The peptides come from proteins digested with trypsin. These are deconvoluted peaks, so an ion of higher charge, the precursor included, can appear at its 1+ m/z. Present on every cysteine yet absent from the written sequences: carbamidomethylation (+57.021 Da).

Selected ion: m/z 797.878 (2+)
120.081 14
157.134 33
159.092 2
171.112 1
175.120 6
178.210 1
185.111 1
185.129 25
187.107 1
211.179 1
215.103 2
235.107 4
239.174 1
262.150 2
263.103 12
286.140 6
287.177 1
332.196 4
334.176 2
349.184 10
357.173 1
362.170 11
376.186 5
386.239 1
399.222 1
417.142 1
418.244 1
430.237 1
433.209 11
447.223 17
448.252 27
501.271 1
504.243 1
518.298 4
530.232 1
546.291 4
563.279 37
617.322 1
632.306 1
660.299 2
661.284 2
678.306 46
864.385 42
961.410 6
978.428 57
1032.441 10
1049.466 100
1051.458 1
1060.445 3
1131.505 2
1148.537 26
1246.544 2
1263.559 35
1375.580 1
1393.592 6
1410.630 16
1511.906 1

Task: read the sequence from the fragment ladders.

The precursor has m/z 797.878 and charge 2+, which gives a neutral mass of 1593.741 Da.

y ladder from the C-terminus, baseline water + proton = 19.018:
y1 175.120: +156.102 = R
y2 262.150: +87.030 = S
y3 349.184: +87.034 = S
y4 448.252: +99.068 = V
y5 563.279: +115.027 = D
y6 678.306: +115.027 = maybe D
y7 864.385: +186.079 = W
y8 978.428: +114.043 = N
y9 1049.466: +71.038 = A
y10 1148.537: +99.071 = V
y11 1263.559: +115.022 = D
y12 1410.630: +147.071 = F
Remaining mass between the last y ion and MH+: 184.12 = a gap, perhaps A + L/I

b series, reading in from the N-terminus, initial value a proton (1.007):
b2 185.129: +184.122 = a gap, perhaps A + L/I
b3 332.196: +147.067 = F
b4 447.223: +115.027 = D
b5 546.291: +99.068 = V
b6 617.322: +71.031 = A

Together the steps give (184.122 Da)FDVANW(115.027 Da)DVSSR, with each open stretch written as its mass.

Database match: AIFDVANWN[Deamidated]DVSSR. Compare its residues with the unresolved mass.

AI weighs 184.121, for the gap of 184.122.
N[Deamidated] weighs 115.027, for the gap of 115.027.
Calculated mass 1593.742 Da; observed 1593.741 Da.

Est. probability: 0.99
Interpreted peaks:
mz,ion
175.120,y1+
262.150,y2+
349.184,y3+
448.252,y4+
563.279,y5+
678.306,y6+
864.385,y7+
978.428,y8+
1049.466,y9+
1148.537,y10+
1263.559,y11+
1410.630,y12+
185.129,b2+
332.196,b3+
447.223,b4+
546.291,b5+
617.322,b6+
430.237,y4-H2O+
660.299,y6-H2O+
661.284,y6-NH3+
961.410,y8-NH3+
1032.441,y9-NH3+
1131.505,y10-NH3+
1246.544,y11-NH3+
1393.592,y12-NH3+
157.134,a2+
518.298,a5+
171.112,internal VA
187.107,internal VS
215.103,internal DV
235.107,internal FD-CO
263.103,internal FD
286.140,internal DVA
362.170,internal FDV
376.186,internal IFD
417.142,internal WN[Deamidated]D
433.209,internal FDVA
120.081,Imm-F
159.092,Imm-W